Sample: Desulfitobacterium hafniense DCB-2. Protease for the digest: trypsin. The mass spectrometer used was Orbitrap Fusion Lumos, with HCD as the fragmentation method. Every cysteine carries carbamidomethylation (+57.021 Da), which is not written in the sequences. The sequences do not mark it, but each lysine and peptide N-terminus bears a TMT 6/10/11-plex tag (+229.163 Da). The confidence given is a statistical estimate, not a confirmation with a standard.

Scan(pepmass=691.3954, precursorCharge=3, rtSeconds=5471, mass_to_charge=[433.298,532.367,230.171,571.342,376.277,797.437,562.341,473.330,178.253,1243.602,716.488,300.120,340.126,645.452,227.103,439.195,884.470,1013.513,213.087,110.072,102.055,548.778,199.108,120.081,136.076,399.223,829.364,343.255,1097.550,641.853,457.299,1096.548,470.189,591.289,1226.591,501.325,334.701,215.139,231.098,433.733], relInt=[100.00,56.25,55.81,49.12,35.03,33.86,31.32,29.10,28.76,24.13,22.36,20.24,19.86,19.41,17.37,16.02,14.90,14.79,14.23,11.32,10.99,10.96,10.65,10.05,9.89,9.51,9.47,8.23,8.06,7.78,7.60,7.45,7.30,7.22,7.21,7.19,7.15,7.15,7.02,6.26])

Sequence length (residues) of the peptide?
Peptide length = 15 residues.

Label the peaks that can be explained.
y1 = 376.277 | y2 = 433.298 | y3 = 532.367 | y4 = 645.452 | y5 = 716.488 | b1 = 343.255 | b2 = 457.299 | b3 = 571.342 | b5 = 797.437 | b6 = 884.470 | b7 = 1013.513 | b9 = 1243.602 | b8-H2O = 1096.548 | internal PQ[Deamidated]-CO = 199.108 | internal ET-H2O = 213.087 | internal PQ[Deamidated] = 227.103 | internal ET = 231.098 | imm(E) = 102.055 | whole tag = 230.171 | b8-H2O+i = 1097.550

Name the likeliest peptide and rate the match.
1) INNPQ[Deamidated]SETEIAIVGK | 99%

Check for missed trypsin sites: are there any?
Missed cleavages: none.